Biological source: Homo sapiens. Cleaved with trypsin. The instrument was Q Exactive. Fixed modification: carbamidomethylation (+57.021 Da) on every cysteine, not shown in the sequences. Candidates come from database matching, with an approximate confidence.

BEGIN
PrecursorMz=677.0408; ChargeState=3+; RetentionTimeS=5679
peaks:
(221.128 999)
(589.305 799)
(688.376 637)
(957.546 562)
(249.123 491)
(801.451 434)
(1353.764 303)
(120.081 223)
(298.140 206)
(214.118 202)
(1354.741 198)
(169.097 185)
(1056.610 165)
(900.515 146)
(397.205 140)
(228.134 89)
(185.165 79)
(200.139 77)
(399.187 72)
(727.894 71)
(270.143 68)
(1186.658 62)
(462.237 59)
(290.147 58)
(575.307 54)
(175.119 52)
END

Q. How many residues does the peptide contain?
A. 18 amino acid residues.

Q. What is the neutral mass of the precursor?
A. 2028.101 Da, from (m/z − 1.00728) × 3.

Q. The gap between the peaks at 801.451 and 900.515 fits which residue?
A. The two peaks differ by 99.064; this matches valine (V), residue mass 99.068.

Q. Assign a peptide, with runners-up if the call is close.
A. TFVNITPAEVGVLVGK[GG]DR
Est. probability: 99%
Lower-ranked matches: none

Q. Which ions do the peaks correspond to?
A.
120.081  imm. F
169.097  int. PA
175.119  y1
200.139  int. NI-28
214.118  int. VN
221.128  a2
228.134  int. NI
249.123  b2
270.143  int. TPA
290.147  y2
298.140  int. PAE
397.205  int. PAEV
399.187  int. TPAE
462.237  b4
575.307  b5
589.305  y4
688.376  y5
727.894  y13^2
801.451  y6
900.515  y7
957.546  y8
1056.610  y9
1353.764  y12

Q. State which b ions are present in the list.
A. b2, b4 and b5.